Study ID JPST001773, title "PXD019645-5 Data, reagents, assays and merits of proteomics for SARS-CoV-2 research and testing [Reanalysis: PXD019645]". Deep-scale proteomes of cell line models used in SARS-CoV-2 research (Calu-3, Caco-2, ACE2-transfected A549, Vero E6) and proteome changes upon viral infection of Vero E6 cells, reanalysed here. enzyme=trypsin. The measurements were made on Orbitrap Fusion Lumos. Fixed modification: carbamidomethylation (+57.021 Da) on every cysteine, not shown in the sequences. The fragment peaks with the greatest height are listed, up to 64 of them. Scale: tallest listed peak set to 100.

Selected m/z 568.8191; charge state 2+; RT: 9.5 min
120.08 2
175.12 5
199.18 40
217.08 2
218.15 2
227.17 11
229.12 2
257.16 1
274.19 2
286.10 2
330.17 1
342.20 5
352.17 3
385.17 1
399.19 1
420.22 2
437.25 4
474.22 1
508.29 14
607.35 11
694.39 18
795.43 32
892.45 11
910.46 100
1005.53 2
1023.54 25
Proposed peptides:
  ILDTSVAYVR (confidence 99%)
Modified residues: none | Intensity explained: 96% | Backbone bonds with an ion: 9 of 9 | Measured neutral mass: 1135.624 Da | Residues whose order the peaks leave open: none
Peak assignments:
175.12	y1
274.19	y2
437.25	y3
508.29	y4
607.35	y5
694.39	y6
795.43	y7
910.46	y8
1023.54	y9
227.17	b2
342.20	b3
257.16	y2-NH3
420.22	y3-NH3
892.45	y8-H2O
1005.53	y9-H2O
199.18	a2
217.08	internal-DT
229.12	internal-LD
330.17	internal-LDT